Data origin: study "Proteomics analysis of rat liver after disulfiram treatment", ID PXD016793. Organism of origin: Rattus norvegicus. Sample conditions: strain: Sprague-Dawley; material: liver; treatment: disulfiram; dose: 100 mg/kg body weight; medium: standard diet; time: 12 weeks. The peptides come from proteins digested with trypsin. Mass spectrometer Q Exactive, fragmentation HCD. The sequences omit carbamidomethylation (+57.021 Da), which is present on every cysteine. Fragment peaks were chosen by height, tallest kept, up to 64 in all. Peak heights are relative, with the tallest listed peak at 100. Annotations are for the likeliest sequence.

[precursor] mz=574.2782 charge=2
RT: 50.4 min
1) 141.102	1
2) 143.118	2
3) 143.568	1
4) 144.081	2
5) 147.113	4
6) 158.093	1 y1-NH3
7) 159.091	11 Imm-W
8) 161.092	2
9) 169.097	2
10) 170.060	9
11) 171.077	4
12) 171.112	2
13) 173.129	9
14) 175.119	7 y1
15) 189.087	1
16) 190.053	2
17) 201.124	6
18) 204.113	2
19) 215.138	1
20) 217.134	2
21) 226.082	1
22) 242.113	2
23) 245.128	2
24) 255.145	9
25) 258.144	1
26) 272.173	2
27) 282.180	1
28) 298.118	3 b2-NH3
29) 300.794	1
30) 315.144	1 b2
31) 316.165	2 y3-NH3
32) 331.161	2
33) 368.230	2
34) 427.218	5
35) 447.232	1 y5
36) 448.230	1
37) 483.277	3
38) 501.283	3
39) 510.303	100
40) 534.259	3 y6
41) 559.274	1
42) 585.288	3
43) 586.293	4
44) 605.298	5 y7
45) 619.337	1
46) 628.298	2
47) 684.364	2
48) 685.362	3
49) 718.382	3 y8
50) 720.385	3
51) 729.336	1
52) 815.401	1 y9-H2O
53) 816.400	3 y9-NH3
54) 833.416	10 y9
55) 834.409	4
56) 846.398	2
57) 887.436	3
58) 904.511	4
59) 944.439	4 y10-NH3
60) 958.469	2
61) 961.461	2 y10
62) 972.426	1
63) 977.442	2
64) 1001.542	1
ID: WQDLASGGSAR
Certainty: 0.99
Also possible: -
Molecular formula: C48H74N16O17
Calculated mass: 1146.5418 Da
Bonds covered: 7 of 10
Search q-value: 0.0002
Organism: Rattus norvegicus
Measured neutral mass: 1146.542 Da